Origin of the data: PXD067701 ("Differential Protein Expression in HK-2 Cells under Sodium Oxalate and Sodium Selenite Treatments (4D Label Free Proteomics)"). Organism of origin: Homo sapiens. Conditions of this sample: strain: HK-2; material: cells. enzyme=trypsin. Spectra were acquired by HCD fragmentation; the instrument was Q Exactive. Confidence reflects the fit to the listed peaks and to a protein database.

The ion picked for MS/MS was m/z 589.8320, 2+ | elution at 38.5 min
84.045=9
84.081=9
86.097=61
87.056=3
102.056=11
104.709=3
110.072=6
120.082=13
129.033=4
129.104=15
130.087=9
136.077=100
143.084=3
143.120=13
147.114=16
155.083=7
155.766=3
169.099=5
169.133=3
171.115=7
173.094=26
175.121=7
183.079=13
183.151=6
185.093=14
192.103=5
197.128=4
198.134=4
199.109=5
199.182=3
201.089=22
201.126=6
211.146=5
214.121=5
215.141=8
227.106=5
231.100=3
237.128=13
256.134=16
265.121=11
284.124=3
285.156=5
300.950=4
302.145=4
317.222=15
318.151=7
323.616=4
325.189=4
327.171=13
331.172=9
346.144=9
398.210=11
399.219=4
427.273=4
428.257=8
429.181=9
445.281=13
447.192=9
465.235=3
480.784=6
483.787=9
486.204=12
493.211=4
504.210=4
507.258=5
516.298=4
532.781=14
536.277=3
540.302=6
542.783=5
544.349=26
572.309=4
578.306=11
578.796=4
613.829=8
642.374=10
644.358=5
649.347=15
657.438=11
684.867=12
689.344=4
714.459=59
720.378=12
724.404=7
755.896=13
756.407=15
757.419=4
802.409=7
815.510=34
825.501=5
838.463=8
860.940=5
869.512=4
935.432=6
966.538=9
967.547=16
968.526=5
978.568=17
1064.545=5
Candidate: EAYTGIVQGLK
Estimated probability: 0.99
Molecular formula: C53H87N13O17 | Error: +12.8 ppm | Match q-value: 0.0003 | Protein's organism: Homo sapiens | Cleavage: one end was not made by the enzyme | Stretches of unproven order: E1-A2, G9-L10
Assignments: 84.045 [imm. E-H2O], 84.081 [imm. K-NH3], 86.097 [imm. L/I], 102.056 [a1], 129.104 [y1-H2O], 130.087 [y1-NH3], 136.077 [imm. Y], 143.120 [GI-CO internal], 147.114 [y1], 171.115 [GI internal], 173.094 [a2], 183.079 [b2-H2O], 201.089 [b2], 237.128 [YT-CO internal], 265.121 [YT internal], 285.156 [VQG internal], 317.222 [y3], 346.144 [b3-H2O], 427.273 [y4-H2O], 428.257 [y4-NH3], 445.281 [y4], 447.192 [b4-H2O], 480.784 [y9-H2O 2+], 504.210 [b5-H2O], 516.298 [y10-H2O 2+], 544.349 [y5], 657.438 [y6], 714.459 [y7], 815.510 [y8], 978.568 [y9]